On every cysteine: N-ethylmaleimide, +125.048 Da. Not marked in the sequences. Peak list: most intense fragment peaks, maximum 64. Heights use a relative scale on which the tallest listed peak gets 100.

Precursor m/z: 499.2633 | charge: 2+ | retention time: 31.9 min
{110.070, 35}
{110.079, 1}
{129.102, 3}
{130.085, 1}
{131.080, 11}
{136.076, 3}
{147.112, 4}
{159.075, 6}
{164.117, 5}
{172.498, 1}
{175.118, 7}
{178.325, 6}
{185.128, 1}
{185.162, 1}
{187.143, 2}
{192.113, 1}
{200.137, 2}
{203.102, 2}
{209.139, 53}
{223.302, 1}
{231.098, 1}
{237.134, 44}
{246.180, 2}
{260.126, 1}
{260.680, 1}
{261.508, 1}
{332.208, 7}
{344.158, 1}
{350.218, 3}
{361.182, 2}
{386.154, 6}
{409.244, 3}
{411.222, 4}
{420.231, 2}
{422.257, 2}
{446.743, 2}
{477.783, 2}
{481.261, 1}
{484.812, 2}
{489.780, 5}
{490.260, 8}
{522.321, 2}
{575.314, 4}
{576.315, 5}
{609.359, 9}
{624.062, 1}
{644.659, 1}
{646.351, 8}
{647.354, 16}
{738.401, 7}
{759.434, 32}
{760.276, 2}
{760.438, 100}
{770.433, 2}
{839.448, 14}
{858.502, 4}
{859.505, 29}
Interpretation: SATESIYVK
Certainty: almost certain, 99%
Mods: none | Chemical formula: C44H72N10O16 | Theoretical neutral mass: 996.5128 Da | Mass error: -0.7 ppm | Residues the ladder does not order: S1-A2
Peaks accounted for:
129.102: y1-H2O
130.085: y1-NH3
131.080: a2
136.076: imm(Y)
147.112: y1
159.075: b2
246.180: y2
260.126: b3
409.244: y3
411.222: y7-H2O²⁺
420.231: y7²⁺
446.743: y8-H2O²⁺
490.260: parent-H2O²⁺
522.321: y4
609.359: y5
738.401: y6
839.448: y7

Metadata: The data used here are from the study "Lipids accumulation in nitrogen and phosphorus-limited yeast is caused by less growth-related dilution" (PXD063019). Species listed for the study: Yarrowia lipolytica and Rhodotorula toruloides. Recorded for this sample: strain: IFO0880; material: cells; method: label-free data-dependent acquisition, Orbitrap Fusion Lumos. Enzyme used for proteolysis: trypsin. Fragmented using HCD.